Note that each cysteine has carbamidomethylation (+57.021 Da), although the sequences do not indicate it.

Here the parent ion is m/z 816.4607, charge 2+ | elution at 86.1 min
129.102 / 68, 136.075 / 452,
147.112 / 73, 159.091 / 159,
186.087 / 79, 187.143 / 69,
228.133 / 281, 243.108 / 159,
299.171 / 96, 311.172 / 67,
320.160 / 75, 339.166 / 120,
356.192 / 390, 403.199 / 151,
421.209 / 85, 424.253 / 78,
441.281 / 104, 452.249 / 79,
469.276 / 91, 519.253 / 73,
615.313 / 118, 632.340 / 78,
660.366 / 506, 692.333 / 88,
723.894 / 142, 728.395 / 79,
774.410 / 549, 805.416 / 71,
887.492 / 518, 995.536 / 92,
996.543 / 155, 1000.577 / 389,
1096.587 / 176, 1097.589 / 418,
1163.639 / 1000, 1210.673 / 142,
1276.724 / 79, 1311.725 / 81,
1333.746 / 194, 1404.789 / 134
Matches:
- INAGIYLLNPSTLSR, confident
Chemical formula: C73H122N20O22
Protein match: mannose-1-phosphate guanylyltransferase (AXG93_4893s1040, A0A176WHS8)
Taxon: Marchantia polymorpha
Precursor neutral mass: 1630.907 Da
Residues whose order the peaks leave open: I1-N2, P10-R15
Peak identities: y6 = 660.366; y7 +N = 774.410; y8 +L = 887.492; y9 +L = 1000.577; y10 +Y = 1163.639; y11 +I = 1276.724; y12 +G = 1333.746; y13 +A = 1404.789; b2 +IN = 228.133; b3 +A = 299.171; b4 +G = 356.192; b5 +I = 469.276; b6 +Y = 632.340; b4-NH3 = 339.166; b5-NH3 = 452.249; b6-NH3 = 615.313; b7-NH3 = 728.395; a5 = 441.281; internal-NA = 186.087; internal-NAG = 243.108; Imm-Y = 136.075

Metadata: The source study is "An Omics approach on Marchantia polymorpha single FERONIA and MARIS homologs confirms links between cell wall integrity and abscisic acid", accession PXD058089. The material is from Marchantia polymorpha. Recorded for this sample: run type: fraction series; material: thallus with rhizoids; pooled conditions: Tak-1, Tak-2, Mpfer-1, Mpmri-1; extract: strong cation exchange fractionation; fraction: SCX fraction 7. Enzyme used for proteolysis: trypsin. MS2 spectra: HCD, acquired on Q Exactive Plus.